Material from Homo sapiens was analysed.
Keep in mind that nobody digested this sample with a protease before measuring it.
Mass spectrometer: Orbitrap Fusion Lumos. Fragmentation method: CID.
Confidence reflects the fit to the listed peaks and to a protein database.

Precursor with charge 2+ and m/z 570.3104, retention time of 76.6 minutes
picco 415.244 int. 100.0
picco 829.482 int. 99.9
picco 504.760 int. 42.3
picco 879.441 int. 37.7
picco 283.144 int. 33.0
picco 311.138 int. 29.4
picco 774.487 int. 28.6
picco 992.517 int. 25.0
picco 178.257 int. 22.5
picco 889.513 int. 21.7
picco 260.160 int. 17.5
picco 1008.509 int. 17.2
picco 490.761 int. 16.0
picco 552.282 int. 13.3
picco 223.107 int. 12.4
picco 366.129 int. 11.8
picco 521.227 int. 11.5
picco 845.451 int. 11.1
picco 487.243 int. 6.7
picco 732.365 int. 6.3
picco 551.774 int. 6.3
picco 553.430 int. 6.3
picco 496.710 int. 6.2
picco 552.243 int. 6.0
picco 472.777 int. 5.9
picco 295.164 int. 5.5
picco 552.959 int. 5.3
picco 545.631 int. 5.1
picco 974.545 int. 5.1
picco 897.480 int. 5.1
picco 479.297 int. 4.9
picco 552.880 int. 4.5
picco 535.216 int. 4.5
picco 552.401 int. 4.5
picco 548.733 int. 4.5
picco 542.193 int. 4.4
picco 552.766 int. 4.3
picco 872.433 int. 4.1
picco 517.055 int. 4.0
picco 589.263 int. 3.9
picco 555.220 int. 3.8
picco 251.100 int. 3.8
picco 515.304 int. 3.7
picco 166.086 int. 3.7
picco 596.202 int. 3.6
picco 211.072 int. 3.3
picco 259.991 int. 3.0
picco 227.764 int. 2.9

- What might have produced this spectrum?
  SYDPLRIYL [very high]

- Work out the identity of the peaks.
  y2 295.164, y6 774.487, y7 889.513, b2 251.100, b3 366.129, b6 732.365, b7 845.451, b8 1008.509, b8 2+ 504.760, a2 223.107

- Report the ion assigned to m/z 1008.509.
  That's b8 at m/z 1008.509, in other words the first 8 residues (SYDPLRIY), charge 1+.